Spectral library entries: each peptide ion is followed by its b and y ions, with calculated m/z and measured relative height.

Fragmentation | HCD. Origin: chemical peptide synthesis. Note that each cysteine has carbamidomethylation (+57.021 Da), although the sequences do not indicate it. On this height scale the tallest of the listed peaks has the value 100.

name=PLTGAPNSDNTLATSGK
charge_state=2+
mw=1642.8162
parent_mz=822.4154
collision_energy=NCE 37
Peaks
147.113; 23.61% = y1,
204.134; 35.06% = y2,
211.144; 100.00% = b2,
291.166; 50.78% = y3,
312.192; 36.13% = b3,
369.213; 44.14% = b4,
392.214; 51.56% = y4,
396.217; 4.68% = y8^2+,
440.250; 28.08% = b5,
463.251; 53.56% = y5,
576.335; 25.17% = y6,
602.794; 20.21% = y12^2+,
651.346; 3.99% = b7,
677.383; 17.69% = y7,
791.426; 22.51% = y8,
853.405; 4.97% = b9,
906.453; 12.56% = y9,
967.448; 5.08% = b10,
993.485; 25.22% = y10,
1107.528; 15.73% = y11,
1204.580; 68.36% = y12,
1275.618; 4.97% = y13,
1332.639; 9.17% = y14,
1433.687; 11.82% = y15

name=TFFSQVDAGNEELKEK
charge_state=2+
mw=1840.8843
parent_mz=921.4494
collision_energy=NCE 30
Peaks
147.113; 6.07% = y1,
249.123; 67.33% = b2,
276.155; 15.26% = y2,
396.192; 22.52% = b3,
404.250; 15.75% = y3,
483.224; 9.44% = b4,
517.334; 14.20% = y4,
611.282; 9.17% = b5,
646.377; 9.00% = y5,
680.341; 8.66% = y12^2+,
710.351; 9.55% = b6,
723.857; 29.66% = y13^2+,
775.420; 5.98% = y6,
797.391; 68.26% = y14^2+,
825.378; 6.01% = b7,
870.926; 9.58% = y15^2+,
889.463; 8.50% = y7,
946.484; 39.36% = y8,
1017.521; 42.63% = y9,
1132.548; 100.00% = y10,
1231.616; 58.54% = y11,
1359.675; 13.92% = y12,
1446.707; 33.30% = y13,
1593.776; 15.98% = y14

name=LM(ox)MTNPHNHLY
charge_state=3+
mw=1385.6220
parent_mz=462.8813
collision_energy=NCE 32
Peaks
182.081; 78.96% = y1,
261.127; 29.15% = b2,
295.165; 33.47% = y2,
390.693; 39.14% = y6^2+,
432.224; 21.95% = y3,
447.714; 6.05% = y7^2+,
478.210; 7.97% = b8^2+,
498.238; 17.15% = y8^2+,
546.267; 28.27% = y4,
546.739; 18.88% = b9^2+,
563.759; 26.83% = y9^2+,
637.276; 10.88% = y10^2+,
683.326; 29.76% = y5,
780.379; 100.00% = y6,
894.422; 15.47% = y7,
955.412; 7.67% = b8,
995.469; 28.96% = y8

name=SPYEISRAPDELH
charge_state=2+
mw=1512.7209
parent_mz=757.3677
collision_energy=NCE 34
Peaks
156.077; 100.00% = y1,
185.092; 11.47% = b2,
269.161; 14.65% = y2,
348.155; 6.96% = b3,
398.203; 3.77% = y3,
477.198; 12.49% = b4,
513.230; 0.89% = y4,
519.272; 1.02% = y9^2+,
558.770; 1.46% = b10^2+,
583.794; 0.83% = y10^2+,
590.282; 2.58% = b5,
610.283; 5.06% = y5,
623.291; 2.43% = b11^2+,
665.325; 2.72% = y11^2+,
677.314; 1.04% = b6,
679.833; 0.72% = b12^2+,
681.320; 3.00% = y6,
713.852; 8.19% = y12^2+,
833.415; 5.36% = b7,
837.421; 1.88% = y7,
904.452; 5.14% = b8,
924.453; 12.24% = y8,
1037.537; 10.20% = y9,
1116.532; 22.97% = b10,
1166.580; 9.86% = y10,
1245.575; 35.69% = b11,
1329.643; 10.94% = y11,
1358.659; 20.59% = b12

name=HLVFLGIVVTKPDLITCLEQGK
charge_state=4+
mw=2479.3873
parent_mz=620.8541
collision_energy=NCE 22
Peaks
147.113; 6.25% = y1,
204.134; 9.61% = y2,
332.193; 12.32% = y3,
334.200; 7.18% = b6^2+,
367.679; 16.60% = y6^2+,
390.742; 22.99% = b7^2+,
418.203; 79.98% = y7^2+,
440.276; 37.11% = b8^2+,
461.235; 24.44% = y4,
474.745; 9.45% = y8^2+,
574.320; 35.28% = y5,
583.022; 25.81% = b16^3+,
605.341; 7.50% = y16^3+,
610.371; 14.11% = b5,
667.393; 65.53% = b6,
701.374; 15.56% = y12^2+,
710.422; 18.38% = b13^2+,
734.350; 51.03% = y6,
751.898; 39.72% = y13^2+,
766.964; 92.19% = b14^2+,
780.477; 69.14% = b7,
801.432; 92.29% = y14^2+,
823.506; 41.92% = b15^2+,
835.398; 100.00% = y7,
850.966; 82.42% = y15^2+,
879.545; 28.27% = b8,
978.614; 11.41% = b9

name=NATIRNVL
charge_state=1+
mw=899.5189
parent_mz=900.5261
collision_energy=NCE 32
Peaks
186.087; 30.08% = b2,
287.135; 37.40% = b3,
400.219; 15.01% = b4,
501.314; 23.49% = y4,
556.320; 100.00% = b5,
614.398; 21.94% = y5,
670.363; 56.30% = b6,
715.446; 10.39% = y6,
769.432; 52.49% = b7,
786.483; 12.65% = y7

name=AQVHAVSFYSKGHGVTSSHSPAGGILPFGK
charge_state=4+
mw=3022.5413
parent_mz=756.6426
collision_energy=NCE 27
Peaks
147.113; 33.54% = y1,
200.103; 52.20% = b2,
204.134; 23.65% = y2,
436.230; 12.02% = b4,
448.255; 62.16% = y4,
478.782; 99.37% = y10^2+,
522.298; 17.08% = y11^2+,
660.994; 19.29% = b19^3+,
677.859; 23.13% = y14^2+,
690.005; 100.00% = b20^3+,
693.368; 49.98% = b7,
706.857; 30.79% = b13^2+,
722.356; 24.30% = b21^3+,
735.368; 40.60% = b14^2+,
784.049; 24.80% = b24^3+,
821.744; 23.34% = b25^3+,
903.468; 41.26% = y19^2+,
909.133; 22.75% = y27^3+,
922.458; 39.99% = b18^2+,
956.556; 90.53% = y10,
1034.503; 37.72% = b20^2+

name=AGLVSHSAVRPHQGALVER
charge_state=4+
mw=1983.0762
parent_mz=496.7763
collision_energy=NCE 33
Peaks
129.066; 14.36% = b2,
175.119; 17.46% = y1,
202.119; 0.62% = y3^2+,
242.150; 22.42% = b3,
258.661; 1.65% = y4^2+,
283.158; 0.40% = b6^2+,
304.162; 7.20% = y2,
341.218; 1.79% = b4,
386.719; 1.70% = y7^2+,
403.230; 14.55% = y3,
404.891; 0.81% = b12^3+,
411.727; 0.76% = b9^2+,
447.578; 2.33% = b13^3+,
455.249; 1.05% = y8^2+,
466.585; 6.17% = b14^3+,
473.932; 2.45% = y13^3+,
490.264; 2.46% = b15^3+,
503.775; 2.56% = y9^2+,
516.314; 12.74% = y4,
519.618; 65.09% = y14^3+,
548.629; 84.96% = y15^3+,
581.652; 62.26% = y16^3+,
587.351; 5.29% = y5,
606.833; 7.57% = b12^2+,
619.346; 24.06% = y17^3+,
631.360; 11.66% = y11^2+,
638.354; 73.83% = y18^3+,
644.373; 16.76% = y6,
652.341; 1.01% = b7,
666.878; 30.22% = y12^2+,
670.863; 3.09% = b13^2+,
699.373; 2.78% = b14^2+,
710.394; 100.00% = y13^2+,
734.892; 2.91% = b15^2+,
772.431; 2.82% = y7,
778.924; 19.25% = y14^2+,
791.434; 0.99% = b16^2+,
822.440; 29.10% = y15^2+,
822.447; 29.10% = b9,
871.974; 5.18% = y16^2+,
1006.543; 3.28% = y9

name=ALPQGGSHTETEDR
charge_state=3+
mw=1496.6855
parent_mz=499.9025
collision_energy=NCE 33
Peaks
175.119; 22.57% = y1,
185.128; 19.20% = b2,
290.146; 10.33% = y2,
375.667; 4.11% = y6^2+,
444.196; 4.18% = y7^2+,
516.223; 5.27% = y9^2+,
520.236; 15.12% = y4,
544.734; 50.87% = y10^2+,
608.763; 21.16% = y11^2+,
649.279; 16.72% = y5,
657.289; 100.00% = y12^2+,
750.326; 18.43% = y6,
1088.460; 10.00% = y10

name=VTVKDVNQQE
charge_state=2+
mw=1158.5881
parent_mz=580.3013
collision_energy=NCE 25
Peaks
148.060; 35.06% = y1,
201.123; 92.24% = b2,
276.119; 65.62% = y2,
300.192; 2.78% = b3,
321.695; 0.34% = b6^2+,
378.716; 11.32% = b7^2+,
404.178; 12.05% = y3,
428.287; 8.04% = b4,
442.745; 100.00% = b8^2+,
480.243; 3.98% = y8^2+,
506.775; 44.14% = b9^2+,
518.221; 17.53% = y4,
530.767; 3.26% = y9^2+,
543.314; 12.41% = b5,
617.289; 0.95% = y5,
642.382; 38.84% = b6,
732.316; 3.20% = y6,
756.425; 37.33% = b7,
860.411; 13.31% = y7,
884.484; 42.68% = b8,
959.479; 23.29% = y8,
1012.542; 7.61% = b9,
1060.527; 7.38% = y9

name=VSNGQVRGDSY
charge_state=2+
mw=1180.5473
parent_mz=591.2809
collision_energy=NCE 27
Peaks
182.081; 30.27% = y1,
187.108; 34.96% = b2,
269.113; 27.88% = y2,
301.151; 2.89% = b3,
358.172; 8.26% = b4,
441.209; 4.40% = y8^2+,
457.228; 4.82% = b9^2+,
486.231; 7.55% = b5,
498.231; 20.83% = y9^2+,
500.744; 12.16% = b10^2+,
541.747; 20.84% = y10^2+,
597.263; 36.91% = y5,
696.331; 43.58% = y6,
741.400; 11.15% = b7,
824.390; 20.97% = y7,
881.411; 63.23% = y8,
913.449; 26.25% = b9,
995.454; 100.00% = y9,
1000.481; 16.10% = b10,
1082.486; 74.66% = y10

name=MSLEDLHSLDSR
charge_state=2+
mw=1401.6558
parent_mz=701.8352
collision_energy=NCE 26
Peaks
175.119; 3.00% = y1,
219.080; 8.27% = b2,
262.151; 100.00% = y2,
332.164; 3.82% = b3,
357.680; 2.01% = y6^2+,
377.178; 5.74% = y3,
414.222; 1.99% = y7^2+,
461.206; 4.86% = b4,
471.736; 4.32% = y8^2+,
490.262; 6.90% = y4,
536.257; 10.83% = y9^2+,
576.233; 12.96% = b5,
577.294; 32.28% = y5,
592.799; 30.83% = y10^2+,
636.315; 23.73% = y11^2+,
689.317; 5.92% = b6,
714.353; 42.85% = y6,
826.376; 17.44% = b7,
827.437; 16.91% = y7,
913.408; 6.13% = b8,
942.464; 23.16% = y8,
1026.492; 3.14% = b9,
1071.506; 17.42% = y9,
1141.519; 58.15% = b10,
1184.591; 6.45% = y10,
1228.551; 1.19% = b11,
1271.623; 3.63% = y11